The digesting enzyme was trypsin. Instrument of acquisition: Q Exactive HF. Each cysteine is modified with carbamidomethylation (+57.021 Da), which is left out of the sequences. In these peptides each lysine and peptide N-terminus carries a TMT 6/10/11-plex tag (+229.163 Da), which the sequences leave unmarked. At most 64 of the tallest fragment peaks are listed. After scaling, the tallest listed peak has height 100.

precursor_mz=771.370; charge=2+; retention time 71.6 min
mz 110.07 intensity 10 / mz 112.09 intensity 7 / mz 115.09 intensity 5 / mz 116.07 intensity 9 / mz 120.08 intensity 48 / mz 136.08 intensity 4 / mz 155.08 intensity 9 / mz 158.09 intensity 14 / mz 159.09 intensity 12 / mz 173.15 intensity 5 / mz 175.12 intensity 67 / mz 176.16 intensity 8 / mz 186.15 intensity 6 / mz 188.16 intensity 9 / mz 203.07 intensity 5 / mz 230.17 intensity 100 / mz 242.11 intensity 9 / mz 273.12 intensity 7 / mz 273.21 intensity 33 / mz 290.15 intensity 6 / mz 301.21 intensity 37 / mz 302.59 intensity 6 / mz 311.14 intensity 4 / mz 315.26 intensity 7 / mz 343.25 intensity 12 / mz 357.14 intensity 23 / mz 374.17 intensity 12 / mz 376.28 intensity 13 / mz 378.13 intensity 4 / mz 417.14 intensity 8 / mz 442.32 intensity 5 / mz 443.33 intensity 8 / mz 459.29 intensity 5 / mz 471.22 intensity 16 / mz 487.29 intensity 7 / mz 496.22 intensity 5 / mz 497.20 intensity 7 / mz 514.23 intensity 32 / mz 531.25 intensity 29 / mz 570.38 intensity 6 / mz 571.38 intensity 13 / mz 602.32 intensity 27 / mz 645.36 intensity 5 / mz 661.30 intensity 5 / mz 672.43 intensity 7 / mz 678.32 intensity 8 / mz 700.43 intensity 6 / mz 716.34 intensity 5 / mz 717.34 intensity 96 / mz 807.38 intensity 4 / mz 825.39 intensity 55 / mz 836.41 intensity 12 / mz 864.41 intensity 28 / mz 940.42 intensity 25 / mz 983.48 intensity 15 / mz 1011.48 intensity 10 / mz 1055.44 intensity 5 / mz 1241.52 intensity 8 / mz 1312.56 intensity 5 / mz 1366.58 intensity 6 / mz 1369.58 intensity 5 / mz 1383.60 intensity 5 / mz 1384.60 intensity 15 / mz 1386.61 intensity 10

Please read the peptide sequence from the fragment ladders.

The 2+ precursor ion, m/z 771.370, has neutral mass 1540.725 Da.

y ions read from the C-terminal end; the starting point is water plus a proton (19.018):
y1 175.12: +156.10 = R
y2 290.15: +115.03 = D
y(n) 531.25: +241.10 = a gap (residues unknown)
y(n) 678.32: +147.07 = F
y(n) 825.39: +147.07 = F
y(n) 940.42: +115.03 = D
y(n) 1055.44: +115.02 = D
y(n) 1241.52: +186.08 = W
Step from the last y ion to MH+: 300.21 = A with the terminal +229.16

b ladder as read from the N-terminus, with a proton (1.007) as the base:
b1 301.21: +300.20 = A with the terminal +229.16
b2 487.29: +186.08 = W
b3 602.32: +115.03 = D
b4 717.34: +115.02 = D
b5 864.41: +147.07 = F
b6 1011.48: +147.07 = F

Result: AWDDFF<241.10>DR, incomplete where a mass is shown.

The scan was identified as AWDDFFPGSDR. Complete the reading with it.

241.10 Da is PGS, whose residues add up to 241.106.
The peptide's calculated mass is 1540.715 Da.

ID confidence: 99%
Ion assignments:
112.09  R-NH3 immonium
120.08  F immonium
155.08  internal PG
158.09  y_1-NH3+
159.09  W immonium
175.12  y_1+
203.07  internal SD
230.17  tag ion
242.11  internal PGS
273.12  y_2-NH3+
273.21  a_1+
290.15  y_2+
301.21  b_1+
357.14  internal PGSD
378.13  internal DDF
417.14  internal WDD
459.29  a_2+
487.29  b_2+
514.23  y_5-NH3+
531.25  y_5+
602.32  b_3+
661.30  y_6-NH3+
678.32  y_6+
717.34  b_4+
807.38  y_7-H2O+
825.39  y_7+
836.41  a_5+
864.41  b_5+
940.42  y_8+
983.48  a_6+
1011.48  b_6+
1055.44  y_9+
1241.52  y_10+